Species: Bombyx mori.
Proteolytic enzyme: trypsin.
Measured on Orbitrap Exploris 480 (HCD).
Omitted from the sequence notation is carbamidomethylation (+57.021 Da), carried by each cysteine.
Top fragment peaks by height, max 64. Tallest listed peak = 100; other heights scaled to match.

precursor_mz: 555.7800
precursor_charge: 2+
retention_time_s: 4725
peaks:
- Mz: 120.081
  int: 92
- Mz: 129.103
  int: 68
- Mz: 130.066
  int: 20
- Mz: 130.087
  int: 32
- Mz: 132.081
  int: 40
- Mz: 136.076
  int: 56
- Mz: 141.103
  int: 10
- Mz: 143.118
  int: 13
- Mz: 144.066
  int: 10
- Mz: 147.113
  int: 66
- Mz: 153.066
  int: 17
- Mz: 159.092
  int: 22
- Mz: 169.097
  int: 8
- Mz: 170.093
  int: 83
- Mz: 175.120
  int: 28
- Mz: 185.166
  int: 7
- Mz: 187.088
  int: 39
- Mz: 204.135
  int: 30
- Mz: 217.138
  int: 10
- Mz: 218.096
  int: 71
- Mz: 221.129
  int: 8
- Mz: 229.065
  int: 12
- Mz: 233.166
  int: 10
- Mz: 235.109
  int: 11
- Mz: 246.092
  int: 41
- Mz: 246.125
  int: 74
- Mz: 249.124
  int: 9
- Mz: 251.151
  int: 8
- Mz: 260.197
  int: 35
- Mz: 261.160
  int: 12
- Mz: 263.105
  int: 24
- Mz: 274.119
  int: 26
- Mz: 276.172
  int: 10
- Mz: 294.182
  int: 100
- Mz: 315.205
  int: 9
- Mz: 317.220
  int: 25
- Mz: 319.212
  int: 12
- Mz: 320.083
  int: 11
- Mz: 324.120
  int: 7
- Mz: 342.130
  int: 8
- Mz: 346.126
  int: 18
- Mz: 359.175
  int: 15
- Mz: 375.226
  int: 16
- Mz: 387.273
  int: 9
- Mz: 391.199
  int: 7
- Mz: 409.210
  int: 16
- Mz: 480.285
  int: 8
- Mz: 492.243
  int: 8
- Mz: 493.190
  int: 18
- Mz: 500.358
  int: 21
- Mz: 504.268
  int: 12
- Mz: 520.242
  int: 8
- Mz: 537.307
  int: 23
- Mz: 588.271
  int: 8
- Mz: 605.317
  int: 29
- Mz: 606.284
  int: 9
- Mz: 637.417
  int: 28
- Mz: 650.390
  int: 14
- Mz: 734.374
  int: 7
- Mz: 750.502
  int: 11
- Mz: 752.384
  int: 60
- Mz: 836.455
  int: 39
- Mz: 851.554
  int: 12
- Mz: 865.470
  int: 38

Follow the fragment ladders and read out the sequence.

For precursor m/z 555.7800 and charge 2+: neutral mass 1109.545 Da.

y-ion ladder, read starting at the C-terminus, from H2O plus a proton (19.018):
y1 147.113: +128.095 = K
y2 260.197: +113.084 = L/I
y3 375.226: +115.029 = D
y4 504.268: +129.042 = E
y5 605.317: +101.049 = T
y6 752.384: +147.067 = F
y7 865.470: +113.086 = L/I
How far from the last y ion to MH+? 245.08 = tentatively M + N, order unknown

Stepping through the b ions from the N-terminus, beginning from a proton (1.007):
b2 246.092: +245.085 = tentatively M + N, order unknown
b3 359.175: +113.083 = L/I

From these steps alone: {245.085}LFTEDLK. Each L may be isoleucine.

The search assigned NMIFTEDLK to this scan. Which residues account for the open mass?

Gap 245.085 -> NM (245.083)
Whole peptide: calculated 1109.543 Da, measured 1109.545.

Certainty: firm
Marked peaks: 120.08 = imm. F; 218.10 = a2+; 129.10 = y1-H2O+; 147.11 = y1+; 752.38 = y6+; 246.09 = b2+; 865.47 = y7+; 260.20 = y2+; 130.09 = y1-NH3+; 605.32 = y5+; 346.13 = int TED; 375.23 = y3+; 359.18 = b3+; 229.07 = b2-NH3+; 504.27 = y4+; 734.37 = y6-H2O+